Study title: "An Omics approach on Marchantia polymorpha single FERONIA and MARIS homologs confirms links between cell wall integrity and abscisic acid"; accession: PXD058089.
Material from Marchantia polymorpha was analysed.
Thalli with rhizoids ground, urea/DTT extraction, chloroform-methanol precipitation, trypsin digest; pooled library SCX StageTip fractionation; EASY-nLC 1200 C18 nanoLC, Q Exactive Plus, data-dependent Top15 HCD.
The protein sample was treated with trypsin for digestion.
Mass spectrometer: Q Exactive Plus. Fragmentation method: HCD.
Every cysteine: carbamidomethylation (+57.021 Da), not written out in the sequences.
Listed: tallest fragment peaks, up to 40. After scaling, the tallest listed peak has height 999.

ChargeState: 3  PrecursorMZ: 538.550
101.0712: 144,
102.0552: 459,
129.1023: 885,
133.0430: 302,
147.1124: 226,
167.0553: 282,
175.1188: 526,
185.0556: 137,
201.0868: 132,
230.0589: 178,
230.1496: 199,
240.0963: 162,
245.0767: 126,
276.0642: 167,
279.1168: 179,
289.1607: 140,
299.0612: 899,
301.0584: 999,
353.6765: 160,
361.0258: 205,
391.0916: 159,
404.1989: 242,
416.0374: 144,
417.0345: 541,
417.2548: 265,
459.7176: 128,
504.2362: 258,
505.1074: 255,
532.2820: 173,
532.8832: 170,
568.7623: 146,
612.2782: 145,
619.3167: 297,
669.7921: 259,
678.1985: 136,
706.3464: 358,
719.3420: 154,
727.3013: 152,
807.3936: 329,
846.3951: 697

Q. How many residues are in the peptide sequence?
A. A total of 15 residues.

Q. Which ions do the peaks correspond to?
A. y1 +K at 147.1124, y4 +GGR at 417.2548, y5 +D at 532.2820, y6 +S at 619.3167, y7 +S at 706.3464, y7 2+ at 353.6765, y8 +T at 807.3936, y8 2+ at 404.1989, y10 2+ +AE at 504.2362, y11 2+ +E at 568.7623, y12 2+ +S at 612.2782, y13 2+ +D at 669.7921, y14 2+ +D at 727.3013, b2 +CD at 276.0642, b3 +D at 391.0916, b6 +SEA at 678.1985, y1-H2O at 129.1023, y9-H2O 2+ at 459.7176, a1 at 133.0430, imm. E at 102.0552

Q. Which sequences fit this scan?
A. CDDSEAETSSDGGRK - high